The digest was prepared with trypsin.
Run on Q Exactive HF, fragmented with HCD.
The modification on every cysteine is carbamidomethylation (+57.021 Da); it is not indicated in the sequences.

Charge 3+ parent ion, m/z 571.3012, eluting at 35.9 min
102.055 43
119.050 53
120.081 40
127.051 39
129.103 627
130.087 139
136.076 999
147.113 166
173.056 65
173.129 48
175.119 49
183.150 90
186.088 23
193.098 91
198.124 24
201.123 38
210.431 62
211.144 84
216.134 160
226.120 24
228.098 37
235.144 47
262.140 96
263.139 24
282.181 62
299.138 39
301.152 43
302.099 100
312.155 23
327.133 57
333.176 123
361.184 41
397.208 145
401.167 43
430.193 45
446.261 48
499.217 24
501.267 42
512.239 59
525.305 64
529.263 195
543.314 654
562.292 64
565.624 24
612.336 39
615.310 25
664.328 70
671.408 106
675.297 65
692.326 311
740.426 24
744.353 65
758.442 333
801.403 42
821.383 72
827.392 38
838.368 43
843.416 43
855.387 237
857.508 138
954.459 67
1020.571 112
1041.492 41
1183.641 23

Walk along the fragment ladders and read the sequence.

The neutral mass calculated from the precursor m/z 571.3012 and charge 3+ is 1710.882 Da.

y series | from C-terminus | start H2O + H+ (19.018):
y1 147.113: +128.095 = K
y2 262.140: +115.027 = D
y3 333.176: +71.036 = A
y4 446.261: +113.085 = L/I
y5 543.314: +97.053 = P
y6 671.408: +128.094 = K
y7 758.442: +87.034 = S
y8 857.508: +99.066 = V
y9 1020.571: +163.063 = Y
y10 1183.641: +163.070 = Y
Intact peptide (MH+) less the final y ion: 528.25 = a gap that this step does not resolve

b series, reading in from the N-terminus, initial value a proton (1.007):
b(n) 301.152: +300.145 = a gap that this step does not resolve
b(n) 430.193: +129.041 = E
b(n) 529.263: +99.070 = V
b(n) 692.326: +163.063 = Y
b(n) 855.387: +163.061 = Y
b(n) 954.459: +99.072 = V
b(n) 1041.492: +87.033 = S

Sequence with mass gaps: {300.145}EVYYVSKPLADK. I and L are not distinguished.

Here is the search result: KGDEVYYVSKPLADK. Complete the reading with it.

The gap of 300.145 is KGD, calculated 300.143.
The peptide's calculated mass is 1710.883 Da.

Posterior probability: 99%
Fragment assignments:
y1+ 147.113
y2+ 262.140
y3+ 333.176
y4+ 446.261
y5+ 543.314
y6+ 671.408
y7+ 758.442
y8+ 857.508
y9+ 1020.571
y10+ 1183.641
b3+ 301.152
b4+ 430.193
b5+ 529.263
b6+ 692.326
b7+ 855.387
b8+ 954.459
b9+ 1041.492
y1-H2O+ 129.103
y1-NH3+ 130.087
y5-H2O+ 525.305
y7-H2O+ 740.426
b5-NH3+ 512.239
b6-NH3+ 675.297
b7-NH3+ 838.368
a5+ 501.267
a6+ 664.328
a7+ 827.392
precursor-NH3+++ 565.624
int(GD) 173.056
int(PL-CO) 183.150
int(SK-H2O) 198.124
int(PL) 211.144
int(SK) 216.134
int(VY-CO) 235.144
int(VY) 263.139
int(PLA) 282.181
int(YY-CO) 299.138
int(GDE) 302.099
int(YY) 327.133
int(PLAD) 397.208
int(GDEV) 401.167
E immonium 102.055
Y immonium 136.076